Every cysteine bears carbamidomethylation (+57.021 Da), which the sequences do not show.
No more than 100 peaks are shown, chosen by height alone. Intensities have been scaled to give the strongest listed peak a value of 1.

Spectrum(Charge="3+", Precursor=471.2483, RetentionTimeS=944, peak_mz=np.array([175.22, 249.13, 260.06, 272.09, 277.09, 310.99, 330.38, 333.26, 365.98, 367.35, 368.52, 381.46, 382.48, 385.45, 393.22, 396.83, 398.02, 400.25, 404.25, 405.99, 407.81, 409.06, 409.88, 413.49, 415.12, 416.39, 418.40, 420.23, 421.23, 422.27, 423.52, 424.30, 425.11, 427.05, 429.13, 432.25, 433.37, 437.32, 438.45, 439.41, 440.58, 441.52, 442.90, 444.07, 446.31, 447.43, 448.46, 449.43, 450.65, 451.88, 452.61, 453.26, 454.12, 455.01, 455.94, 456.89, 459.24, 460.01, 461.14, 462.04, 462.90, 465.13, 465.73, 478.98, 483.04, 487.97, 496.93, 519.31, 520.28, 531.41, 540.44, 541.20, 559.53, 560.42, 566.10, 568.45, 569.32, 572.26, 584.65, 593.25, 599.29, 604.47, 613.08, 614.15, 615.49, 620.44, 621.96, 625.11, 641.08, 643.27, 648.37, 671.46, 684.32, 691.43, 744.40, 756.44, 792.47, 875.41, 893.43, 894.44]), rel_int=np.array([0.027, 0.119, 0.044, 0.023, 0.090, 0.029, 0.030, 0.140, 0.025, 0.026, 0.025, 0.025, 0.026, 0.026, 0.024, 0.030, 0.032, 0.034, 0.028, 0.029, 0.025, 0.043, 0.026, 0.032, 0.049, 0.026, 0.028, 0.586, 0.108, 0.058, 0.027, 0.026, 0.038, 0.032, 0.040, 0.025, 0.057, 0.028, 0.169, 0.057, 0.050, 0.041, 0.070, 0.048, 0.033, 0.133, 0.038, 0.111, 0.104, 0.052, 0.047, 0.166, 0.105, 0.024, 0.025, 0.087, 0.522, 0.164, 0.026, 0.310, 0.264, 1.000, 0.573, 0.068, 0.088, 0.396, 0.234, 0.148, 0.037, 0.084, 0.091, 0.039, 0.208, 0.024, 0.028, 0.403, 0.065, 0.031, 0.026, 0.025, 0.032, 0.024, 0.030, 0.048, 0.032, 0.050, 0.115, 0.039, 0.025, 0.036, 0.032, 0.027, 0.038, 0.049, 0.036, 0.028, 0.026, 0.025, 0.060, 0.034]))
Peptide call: YLSRGASGTVSSAR, probability 99%
Precursor mass error: +1.1 ppm
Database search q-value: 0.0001
Interpreted peaks:
y1 175.22
a2 249.13
b2 277.09
y3 333.26
y4 420.23
y4 isotope 421.23
b9-H2O 2+ or y10-NH3 2+ 438.45
b9 2+ 447.43
precursor-H2O 3+ 465.13
b10-H2O 2+ 487.97
b10 2+ 496.93
y5 519.31
b11-H2O 2+ 531.41
b11 2+ 540.44
y12 2+ 568.45
b6 648.37
b8 792.47
b9 893.43
b9 isotope 894.44

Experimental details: Conditions of this sample: run type: standard; material: synthetic tryptic peptide pool. Acquired on Orbitrap Fusion ETD with CID. Fragments were measured at unit resolution, so match them within 0.5 m/z. No biological sample was used; the peptides were synthesised.